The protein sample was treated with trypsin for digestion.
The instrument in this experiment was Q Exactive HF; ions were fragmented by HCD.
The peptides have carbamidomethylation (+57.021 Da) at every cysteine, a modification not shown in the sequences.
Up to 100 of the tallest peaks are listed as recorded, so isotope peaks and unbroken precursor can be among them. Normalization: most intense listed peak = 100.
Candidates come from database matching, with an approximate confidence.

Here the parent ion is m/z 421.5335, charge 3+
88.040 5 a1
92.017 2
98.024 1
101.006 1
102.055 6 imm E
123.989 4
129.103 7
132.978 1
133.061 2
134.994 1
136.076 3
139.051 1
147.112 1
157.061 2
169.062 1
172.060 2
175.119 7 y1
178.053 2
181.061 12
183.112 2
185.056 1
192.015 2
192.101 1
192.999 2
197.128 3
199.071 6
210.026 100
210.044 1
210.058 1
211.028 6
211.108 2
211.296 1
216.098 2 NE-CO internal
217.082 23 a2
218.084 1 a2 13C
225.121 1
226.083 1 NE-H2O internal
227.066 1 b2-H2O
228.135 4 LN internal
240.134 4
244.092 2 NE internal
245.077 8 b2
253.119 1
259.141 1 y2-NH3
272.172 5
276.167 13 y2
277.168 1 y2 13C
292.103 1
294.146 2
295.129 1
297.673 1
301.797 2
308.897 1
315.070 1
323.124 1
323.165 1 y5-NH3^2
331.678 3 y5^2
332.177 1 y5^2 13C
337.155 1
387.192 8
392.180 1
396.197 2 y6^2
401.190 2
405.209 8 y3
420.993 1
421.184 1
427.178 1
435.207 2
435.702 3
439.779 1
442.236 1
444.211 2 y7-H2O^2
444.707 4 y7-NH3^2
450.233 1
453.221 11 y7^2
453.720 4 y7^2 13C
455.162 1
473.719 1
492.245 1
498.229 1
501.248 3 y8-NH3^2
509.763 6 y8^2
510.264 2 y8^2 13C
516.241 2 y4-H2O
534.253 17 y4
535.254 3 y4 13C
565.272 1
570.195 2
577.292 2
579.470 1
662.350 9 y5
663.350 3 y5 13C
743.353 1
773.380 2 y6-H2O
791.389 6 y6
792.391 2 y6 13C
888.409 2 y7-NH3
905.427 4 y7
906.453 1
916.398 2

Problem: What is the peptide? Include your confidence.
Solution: DELNEKEETR
Conf.: 99%

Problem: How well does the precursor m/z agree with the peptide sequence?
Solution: Using the theoretical m/z of 421.5335, one obtains an error of 0.0 ppm.